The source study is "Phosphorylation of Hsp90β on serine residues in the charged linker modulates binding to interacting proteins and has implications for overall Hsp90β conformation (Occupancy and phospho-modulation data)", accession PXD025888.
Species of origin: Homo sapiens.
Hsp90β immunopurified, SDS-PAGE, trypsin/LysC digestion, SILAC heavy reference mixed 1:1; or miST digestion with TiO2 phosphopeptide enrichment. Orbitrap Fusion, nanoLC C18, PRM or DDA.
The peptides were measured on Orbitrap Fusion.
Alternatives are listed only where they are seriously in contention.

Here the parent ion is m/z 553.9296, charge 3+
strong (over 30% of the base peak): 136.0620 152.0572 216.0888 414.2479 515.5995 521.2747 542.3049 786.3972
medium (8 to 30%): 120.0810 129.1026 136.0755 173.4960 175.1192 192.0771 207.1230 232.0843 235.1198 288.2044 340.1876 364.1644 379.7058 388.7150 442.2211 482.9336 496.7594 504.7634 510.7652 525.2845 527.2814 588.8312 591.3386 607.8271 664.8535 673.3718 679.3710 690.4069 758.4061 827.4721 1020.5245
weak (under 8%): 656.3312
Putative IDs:
- DGNVRPFPHQGS[+79.9663]LR - 0.99
Molecular formula: C68H107N24O23P
Mass error: -0.5 ppm
Intensity explained: 50%
Protein match: Microtubule cross-linking factor 1 (MTCL1, Q9Y4B5)
Protein's organism: Homo sapiens
Order not fixed by the main ion series: G2-F7, Q10-S12
Fragment annotation:
precursor-H3PO4³⁺ 521.2747
b(7) 786.3972
y(5)-H3PO4 542.3049
y(4)-H3PO4 414.2479
y(13)³⁺ 515.5995
a(7) 758.4061
y(6)-H3PO4 679.3710
b(9)²⁺ 510.7652
y(1) 175.1192
int(PH) 235.1198
y(7)-H3PO4²⁺ 388.7150
y(2) 288.2044
immonium F 120.0810
b(9) 1020.5245
y(6)-H3PO4²⁺ 340.1876
int(PH-CO) 207.1230
b(8)²⁺ 442.2211
y(10)-H3PO4²⁺ 588.8312